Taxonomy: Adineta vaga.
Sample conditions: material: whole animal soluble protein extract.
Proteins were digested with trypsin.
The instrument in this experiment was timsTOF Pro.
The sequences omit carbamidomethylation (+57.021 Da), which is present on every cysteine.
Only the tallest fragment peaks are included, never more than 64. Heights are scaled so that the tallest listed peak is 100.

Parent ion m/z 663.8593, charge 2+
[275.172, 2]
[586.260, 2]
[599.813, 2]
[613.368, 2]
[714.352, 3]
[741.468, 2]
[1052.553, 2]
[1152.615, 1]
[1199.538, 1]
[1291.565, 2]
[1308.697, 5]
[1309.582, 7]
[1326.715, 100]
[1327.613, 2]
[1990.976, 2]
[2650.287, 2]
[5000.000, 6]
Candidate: RAENDKPLQGAK, 0.90
Modifications: none | Formula: C55H95N19O19 | Error: -0.8 ppm | Share of listed intensity explained: 80% | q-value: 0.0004 | From protein: Adenosylhomocysteinase (XAT740_LOCUS5547, A0A813WEM7) | Residues: 129-140 | Observed mass: 1325.704 Da | Order not fixed by the main ion series: R1-D5, P7-Q9, G10-K12
What each peak is: y_3 (275.172), y_6 (613.368), y_7 (741.468), b_5 (586.260), b_6 (714.352), b_9 (1052.553), y_11-H2O (1152.615), parent (1326.715)